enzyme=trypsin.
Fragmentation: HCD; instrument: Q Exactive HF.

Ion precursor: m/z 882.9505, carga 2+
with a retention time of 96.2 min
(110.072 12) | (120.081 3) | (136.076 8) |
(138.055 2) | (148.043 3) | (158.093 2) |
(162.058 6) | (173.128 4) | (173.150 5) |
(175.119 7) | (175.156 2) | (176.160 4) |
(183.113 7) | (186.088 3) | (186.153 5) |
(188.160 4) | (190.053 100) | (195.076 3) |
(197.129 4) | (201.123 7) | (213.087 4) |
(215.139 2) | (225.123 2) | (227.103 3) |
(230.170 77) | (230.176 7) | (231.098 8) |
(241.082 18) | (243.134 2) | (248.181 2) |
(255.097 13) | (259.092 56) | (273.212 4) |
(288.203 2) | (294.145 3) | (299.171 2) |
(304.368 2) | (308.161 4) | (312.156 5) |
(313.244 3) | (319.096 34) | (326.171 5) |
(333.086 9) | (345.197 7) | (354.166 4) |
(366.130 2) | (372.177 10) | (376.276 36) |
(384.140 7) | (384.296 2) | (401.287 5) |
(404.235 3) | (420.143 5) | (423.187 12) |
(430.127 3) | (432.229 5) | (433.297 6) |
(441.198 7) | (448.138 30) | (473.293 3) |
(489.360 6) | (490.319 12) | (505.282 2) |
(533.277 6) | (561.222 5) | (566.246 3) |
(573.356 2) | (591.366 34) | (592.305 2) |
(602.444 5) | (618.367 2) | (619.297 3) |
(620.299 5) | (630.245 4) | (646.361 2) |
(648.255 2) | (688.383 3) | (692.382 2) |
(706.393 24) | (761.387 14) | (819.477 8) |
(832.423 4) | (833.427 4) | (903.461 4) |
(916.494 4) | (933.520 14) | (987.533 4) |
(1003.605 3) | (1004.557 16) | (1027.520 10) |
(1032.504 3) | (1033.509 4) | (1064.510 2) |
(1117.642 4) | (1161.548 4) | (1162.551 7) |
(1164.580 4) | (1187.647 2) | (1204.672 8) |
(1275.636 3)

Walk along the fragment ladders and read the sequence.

For the precursor at m/z 882.9505 in charge state 2+, the neutral mass is 1763.886 Da.

y-ion ladder, read starting at the C-terminus, from H2O plus a proton (19.018):
y1 376.276: +357.258 = K(+229.16)
y2 490.319: +114.043 = N
y3 591.366: +101.047 = T
y4 706.393: +115.027 = D
y5 819.477: +113.084 = L/I
y6 933.520: +114.043 = N
y7 1004.557: +71.037 = A
y8 1117.642: +113.085 = L/I
y9 1204.672: +87.030 = S
Going from the last y ion to the whole peptide (MH+): 560.22 = an open gap

For the b series, read from the N-terminus and start from a proton (1.007):
b1 190.053: +189.046 = M(+15.99) with the terminal +42.01
b2 319.096: +129.043 = E
b3 448.138: +129.042 = E
b4 561.222: +113.084 = L/I
b5 648.255: +87.033 = S

The matching sequence is (+42.01)-M(+15.99)EEISLANLDTNK(+229.16), which has a calculated mass of 1763.881 Da. The mass differences alone cannot distinguish L from I.

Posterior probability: 0.99
Matched peaks: 190.053 [b_1] | 230.170 [intact tag] | 259.092 [int EE] | 376.276 [y_1] | 319.096 [b_2] | 591.366 [y_3] | 448.138 [b_3] | 706.393 [y_4] | 241.082 [int EE-H2O] | 1004.557 [y_7] | 933.520 [y_6] | 255.097 [b_2-CH4SO] | 490.319 [y_2] | 372.177 [int EEI] | 819.477 [y_5] | 231.098 [int EE-CO] | 1204.672 [y_9] | 384.140 [b_3-CH4SO] | 183.113 [int IS-H2O] | 201.123 [int IS] | 162.058 [a_1] | 420.143 [a_3] | 561.222 [b_4] | 630.245 [b_5-H2O] | 354.166 [int EEI-H2O] | 916.494 [y_6-NH3] | 173.128 [int IS-CO] | 987.533 [y_7-NH3] | 1117.642 [y_8] | 473.293 [y_2-NH3] | 430.127 [b_3-H2O] | 186.088 [int AN] | 688.383 [y_4-H2O] | 299.171 [int LAN] | 648.255 [b_5] | 1187.647 [y_9-NH3] | 215.139 [int EI-CO] | 243.134 [int EI] | 573.356 [y_3-H2O] | 158.093 [int AN-CO] | 225.123 [int EI-H2O]
Probably co-isolated: (+229.16)-DSTLDAAEEIIK(+229.16) (2+), giving 432.229 [b_2] | 489.360 [y_2] | 533.277 [b_3] | 602.444 [y_3] | 646.361 [b_4] | 761.387 [b_5] | 832.423 [b_6] | 903.461 [b_7] | 1032.504 [b_8] | 1161.548 [b_9]